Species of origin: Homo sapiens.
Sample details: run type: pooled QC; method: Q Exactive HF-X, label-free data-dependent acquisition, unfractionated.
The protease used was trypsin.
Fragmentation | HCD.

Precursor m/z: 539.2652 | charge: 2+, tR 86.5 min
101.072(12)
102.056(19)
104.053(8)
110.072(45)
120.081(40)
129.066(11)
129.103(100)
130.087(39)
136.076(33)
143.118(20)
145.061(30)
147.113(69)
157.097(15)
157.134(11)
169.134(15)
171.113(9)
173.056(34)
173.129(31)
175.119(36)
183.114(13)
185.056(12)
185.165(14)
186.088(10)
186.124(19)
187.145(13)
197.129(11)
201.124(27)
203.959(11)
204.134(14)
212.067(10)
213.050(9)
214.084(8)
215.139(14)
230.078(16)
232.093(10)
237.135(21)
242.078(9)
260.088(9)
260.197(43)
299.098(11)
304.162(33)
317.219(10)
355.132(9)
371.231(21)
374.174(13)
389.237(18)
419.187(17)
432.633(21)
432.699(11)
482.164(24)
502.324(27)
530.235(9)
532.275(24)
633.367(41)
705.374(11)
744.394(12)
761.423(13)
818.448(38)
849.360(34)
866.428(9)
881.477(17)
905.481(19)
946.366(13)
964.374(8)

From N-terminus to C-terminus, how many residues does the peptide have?
10 residues in total.

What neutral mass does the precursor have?
1076.516 Da, the result of (m/z minus 1.00728) times 2.

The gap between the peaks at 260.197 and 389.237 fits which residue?
The two peaks differ by 129.040; this matches glutamate (E), residue mass 129.043.

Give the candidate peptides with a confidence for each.
DGSGQMLEIK (confidence 0.99)

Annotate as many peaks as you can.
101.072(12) [immonium Q]
102.056(19) [immonium E]
104.053(8) [immonium M]
110.072(45) [none]
120.081(40) [none]
129.066(11) [none]
129.103(100) [y1-H2O]
130.087(39) [y1-NH3]
136.076(33) [none]
143.118(20) [none]
145.061(30) [a2]
147.113(69) [y1]
157.097(15) [none]
157.134(11) [none]
169.134(15) [none]
171.113(9) [none]
173.056(34) [b2]
173.129(31) [none]
175.119(36) [none]
183.114(13) [none]
185.056(12) [none]
185.165(14) [none]
186.088(10) [none]
186.124(19) [none]
187.145(13) [none]
197.129(11) [none]
201.124(27) [none]
203.959(11) [none]
204.134(14) [none]
212.067(10) [none]
213.050(9) [none]
214.084(8) [none]
215.139(14) [none]
230.078(16) [none]
232.093(10) [a3]
237.135(21) [none]
242.078(9) [b3-H2O]
260.088(9) [b3]
260.197(43) [y2]
299.098(11) [b4-H2O]
304.162(33) [none]
317.219(10) [none]
355.132(9) [none]
371.231(21) [y3-H2O]
374.174(13) [internal MLE]
389.237(18) [y3]
419.187(17) [none]
432.633(21) [none]
432.699(11) [none]
482.164(24) [none]
502.324(27) [y4]
530.235(9) [none]
532.275(24) [none]
633.367(41) [y5]
705.374(11) [none]
744.394(12) [y6-NH3]
761.423(13) [y6]
818.448(38) [y7]
849.360(34) [none]
866.428(9) [none]
881.477(17) [none]
905.481(19) [y8]
946.366(13) [none]
964.374(8) [none]